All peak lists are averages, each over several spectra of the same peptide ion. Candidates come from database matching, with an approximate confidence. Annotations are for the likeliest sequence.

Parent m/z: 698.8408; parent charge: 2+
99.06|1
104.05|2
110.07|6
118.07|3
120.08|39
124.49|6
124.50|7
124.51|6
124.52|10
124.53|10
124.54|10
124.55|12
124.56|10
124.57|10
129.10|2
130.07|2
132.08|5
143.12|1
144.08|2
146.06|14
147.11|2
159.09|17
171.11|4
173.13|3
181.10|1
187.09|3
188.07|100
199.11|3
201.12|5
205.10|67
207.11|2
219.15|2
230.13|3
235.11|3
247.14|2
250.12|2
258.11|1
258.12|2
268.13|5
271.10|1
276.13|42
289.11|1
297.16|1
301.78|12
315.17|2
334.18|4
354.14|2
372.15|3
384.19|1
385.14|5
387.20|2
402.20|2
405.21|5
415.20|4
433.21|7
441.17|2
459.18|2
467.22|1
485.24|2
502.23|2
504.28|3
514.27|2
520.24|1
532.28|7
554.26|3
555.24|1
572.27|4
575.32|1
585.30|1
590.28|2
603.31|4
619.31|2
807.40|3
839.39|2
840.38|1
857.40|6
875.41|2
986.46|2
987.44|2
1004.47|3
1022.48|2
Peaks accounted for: 205.10 is y1; 276.13 is y2; 807.40 is y7; 201.12 is b2; 315.17 is b3; 402.20 is b4; 590.28 is b6; 875.41 is b9; 1022.48 is b10; 187.09 is y1-18; 258.12 is y2-18; 297.16 is b3-18; 384.19 is b4-18; 485.24 is b5-18; 572.27 is b6-18; 857.40 is b9-18; 1004.47 is b10-18; 173.13 is a2; 271.10 is SNS-18 internal; 289.11 is SNS internal; 334.18 is SFV internal; 405.21 is SFVA internal; 433.21 is PTSF internal; 532.28 is PTSFV internal; 603.31 is PTSFVA internal; 120.08 is immonium F; 159.09 is immonium W
Candidate: ISNSTSPTSFVAW
Confidence: almost certain, 99%
Lower-ranked matches: none
Modifications: none
Elemental formula: C63H93N15O21
Calculated monoisotopic mass: 1395.6670 Da
Explained intensity: 44%
Residues the ladder does not order: I1-S2, T5-S6, P7-S9

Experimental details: The sample material stems from Escherichia coli. Fragment ions were generated by HCD.